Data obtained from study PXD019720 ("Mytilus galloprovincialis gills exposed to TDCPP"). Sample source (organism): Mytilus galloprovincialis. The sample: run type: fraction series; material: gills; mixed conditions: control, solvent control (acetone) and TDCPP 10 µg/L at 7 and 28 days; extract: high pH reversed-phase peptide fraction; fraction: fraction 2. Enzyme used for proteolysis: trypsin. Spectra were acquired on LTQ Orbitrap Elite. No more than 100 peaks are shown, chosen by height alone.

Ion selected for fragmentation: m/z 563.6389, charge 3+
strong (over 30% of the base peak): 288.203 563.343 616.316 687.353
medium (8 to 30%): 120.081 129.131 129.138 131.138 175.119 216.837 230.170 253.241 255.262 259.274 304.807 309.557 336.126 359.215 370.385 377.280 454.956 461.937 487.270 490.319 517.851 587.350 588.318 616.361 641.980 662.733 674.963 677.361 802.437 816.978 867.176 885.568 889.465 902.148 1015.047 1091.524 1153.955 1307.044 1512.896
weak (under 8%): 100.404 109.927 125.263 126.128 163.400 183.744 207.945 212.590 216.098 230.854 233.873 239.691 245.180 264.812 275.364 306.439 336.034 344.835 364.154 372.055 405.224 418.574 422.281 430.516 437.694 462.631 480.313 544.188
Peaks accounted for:
175.119  y1+ +R
288.203  y2+ +L
587.350  y5+ +LAD
802.437  y7+ +SQ
889.465  y8+ +S
359.215  b1+ +(tmt)-E
487.270  b2+ +Q
616.316  b3+ +E
687.353  b4+ +A
588.318  a3+
230.170  whole tag
126.128  tag reporter
129.131  tag reporter
129.138  tag reporter
131.138  tag reporter
Candidate: (tmt)-EQEALSSQLADLR
P(correct): 99%
Modified residues: a TMT 6/10/11-plex tag on the N-terminus; Elemental formula: C68[13C]4H122N19[15N]O26; Monoisotopic mass: 1687.8944 Da; Bonds covered: 9 of 12; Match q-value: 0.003; Order not fixed by the main ion series: S7-Q8, L9-D11